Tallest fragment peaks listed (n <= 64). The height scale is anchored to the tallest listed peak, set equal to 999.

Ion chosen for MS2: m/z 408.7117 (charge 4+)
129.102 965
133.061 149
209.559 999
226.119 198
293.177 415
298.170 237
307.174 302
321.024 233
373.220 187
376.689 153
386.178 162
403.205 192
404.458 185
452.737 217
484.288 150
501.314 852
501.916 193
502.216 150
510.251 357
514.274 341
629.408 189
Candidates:
#1 DRNKVDC(+57.02)DKPRTK - confident
Mods: carbamidomethylation on C7
Elemental formula: C65H114N24O23S
Calculated monoisotopic mass: 1630.8209 Da
Precursor neutral mass: 1630.818 Da
Cleavage: one end was not made by the enzyme
Peaks accounted for: [(129.10, "y1-18"), (298.17, "b5-18(2+)"), (307.17, "b5(2+)"), (386.18, "b3"), (404.46, "precursor-17(4+)"), (452.74, "y7(2+)"), (484.29, "y4-17"), (501.31, "y4"), (502.22, "b8(2+)"), (510.25, "y8(2+)"), (514.27, "b4"), (629.41, "y5")]

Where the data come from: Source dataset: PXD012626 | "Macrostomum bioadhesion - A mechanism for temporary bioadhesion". Biological source: Macrostomum lignano. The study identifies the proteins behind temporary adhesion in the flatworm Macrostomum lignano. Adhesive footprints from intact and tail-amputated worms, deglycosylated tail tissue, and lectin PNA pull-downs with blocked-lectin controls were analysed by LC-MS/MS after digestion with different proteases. Experimental condition: strain: DV1; material: adhesive footprints. Digestion protease: chymotrypsin. Instrument and fragmentation method: Q Exactive, HCD.